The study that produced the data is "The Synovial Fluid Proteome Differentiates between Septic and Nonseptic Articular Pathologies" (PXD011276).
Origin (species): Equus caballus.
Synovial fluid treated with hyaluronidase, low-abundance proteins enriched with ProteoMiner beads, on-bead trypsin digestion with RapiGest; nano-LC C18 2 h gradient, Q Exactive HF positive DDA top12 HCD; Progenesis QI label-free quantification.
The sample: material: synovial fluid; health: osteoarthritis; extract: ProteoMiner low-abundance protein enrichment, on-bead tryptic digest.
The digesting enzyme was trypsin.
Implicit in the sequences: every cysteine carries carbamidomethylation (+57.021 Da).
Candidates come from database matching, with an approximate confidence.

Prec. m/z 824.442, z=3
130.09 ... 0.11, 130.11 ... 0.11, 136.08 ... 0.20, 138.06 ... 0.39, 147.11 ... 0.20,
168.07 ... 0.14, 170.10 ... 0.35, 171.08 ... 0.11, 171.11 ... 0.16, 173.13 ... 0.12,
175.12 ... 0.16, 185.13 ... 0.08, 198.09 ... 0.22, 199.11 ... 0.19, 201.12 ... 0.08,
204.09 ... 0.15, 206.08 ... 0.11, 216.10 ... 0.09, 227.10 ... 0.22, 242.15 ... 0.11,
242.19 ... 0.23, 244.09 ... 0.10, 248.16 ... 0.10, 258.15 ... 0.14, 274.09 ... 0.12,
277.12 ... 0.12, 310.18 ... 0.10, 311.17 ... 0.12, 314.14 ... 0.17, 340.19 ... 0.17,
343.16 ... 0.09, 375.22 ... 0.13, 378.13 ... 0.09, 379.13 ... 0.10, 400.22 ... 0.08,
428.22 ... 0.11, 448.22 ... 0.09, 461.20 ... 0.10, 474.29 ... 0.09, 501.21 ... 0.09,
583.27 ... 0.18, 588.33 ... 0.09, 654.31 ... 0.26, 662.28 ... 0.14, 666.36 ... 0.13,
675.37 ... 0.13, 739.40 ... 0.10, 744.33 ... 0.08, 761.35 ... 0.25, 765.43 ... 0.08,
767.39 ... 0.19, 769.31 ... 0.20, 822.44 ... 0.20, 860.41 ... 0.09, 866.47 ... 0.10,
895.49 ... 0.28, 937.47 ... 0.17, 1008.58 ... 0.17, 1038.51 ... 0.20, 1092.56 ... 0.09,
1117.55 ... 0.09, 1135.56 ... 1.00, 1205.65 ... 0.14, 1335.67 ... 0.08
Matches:
- LKPELGGEALQSLPTDFSNVVEK (confidence 0.99)
Modifications: none
Chemical formula: C110H179N27O37
Intensity explained: 44%
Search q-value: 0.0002
Protein match: Afamin (AFM, F7B3I5)
Species: Equus caballus
Measured neutral mass: 2470.304 Da
Residues the ladder does not order: L1-K2, P3-A9, S12-L13, V21-E22
Peak assignments: [(147.11, "y1"), (375.22, "y3"), (474.29, "y4"), (588.33, "y5"), (675.37, "y6"), (822.44, "y7"), (937.47, "y8"), (1038.51, "y9"), (1135.56, "y10"), (1335.67, "y12"), (242.19, "b2"), (895.49, "b9"), (1008.58, "b10"), (130.09, "y1-NH3"), (258.15, "y2-H2O"), (1117.55, "y10-H2O"), (1205.65, "b12-H2O"), (244.09, "internal-GGE"), (314.14, "internal-PTD"), (340.19, "internal-PEL"), (400.22, "internal-ALQS"), (448.22, "internal-FSNV"), (461.20, "internal-PTDF"), (583.27, "internal-PELGGE"), (662.28, "internal-PTDFSN")]